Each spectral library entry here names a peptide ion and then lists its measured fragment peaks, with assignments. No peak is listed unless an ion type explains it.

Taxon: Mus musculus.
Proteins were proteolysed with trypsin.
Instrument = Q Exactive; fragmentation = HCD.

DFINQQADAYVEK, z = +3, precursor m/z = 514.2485
101.071 18 immonium Q
102.055 11 immonium E
120.081 28 immonium F
129.102 28 y1-H2O
130.087 14 y1-NH3
136.076 30 immonium Y
147.113 27 y1
187.071 8 internal AD
200.140 3 internal IN-CO
228.134 9 internal IN
235.108 100 a2
243.108 16 internal NQ
258.145 19 y2-H2O
263.103 46 b2
276.156 20 y2
350.135 10 internal DAY
356.194 5 internal INQ
375.224 24 y3
376.189 13 b3
490.229 7 b4
538.286 11 y4
609.323 17 y5
618.288 7 b5
724.351 31 y6
795.391 24 y7
906.414 6 y8-NH3
923.445 5 y8
Reliability: secure

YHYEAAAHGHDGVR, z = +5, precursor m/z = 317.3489
102.055 19 immonium E
110.072 92 immonium H
136.076 100 immonium Y
175.119 21 y1
195.088 16 internal HG
209.103 9 internal AH
301.129 39 b2
307.154 15 y9^3
320.661 7 y6^2
331.207 38 y3
389.191 46 y7^2
424.710 18 y8^2
446.235 17 y4
464.193 8 b3
583.294 7 y5
640.317 30 y6
Reliability: secure

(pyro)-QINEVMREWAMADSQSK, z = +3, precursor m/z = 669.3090
104.053 51 immonium M
129.102 19 y1-H2O
147.113 21 y1
159.092 100 immonium W
175.090 14 internal AM-CO
197.128 51 a2
203.083 14 internal AM
226.082 22 internal NE-H2O
234.145 17 y2
244.091 35 internal NE
339.167 63 b3
449.235 51 y4
468.207 58 b4
564.261 56 y5
635.304 95 y6
654.805 16 y11^2
720.322 82 y12^2
766.338 95 y7
769.853 50 y13^2
837.378 52 y8
983.461 52 b8
Reliability: secure

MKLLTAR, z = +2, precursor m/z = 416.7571
104.053 28 immonium M
158.092 3 y1-NH3
175.119 16 y1
243.116 3 b2-NH3
246.155 3 y2
260.142 16 b2
330.178 4 y3-NH3
347.203 11 y3
351.236 10 y6^2
355.216 3 b3-H2O
373.228 12 b3
460.287 39 y4
556.343 2 y5-NH3
573.372 100 y5
701.465 15 y6
Reliability: secure

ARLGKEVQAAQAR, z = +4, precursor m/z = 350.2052
101.071 40 immonium Q
102.055 17 immonium E
112.087 11 immonium R-NH3
158.092 25 y1-NH3
175.119 51 y1
228.146 12 b2
246.156 63 y2
319.193 19 b6-H2O^2
328.198 16 b6^2
357.187 49 y3-NH3
374.214 100 y3
377.733 44 b7^2
398.250 14 b4
428.225 11 y4-NH3
433.247 14 b8-NH3^2
441.762 15 b8^2
445.251 32 y4
477.279 10 b9^2
516.289 18 y5
Reliability: secure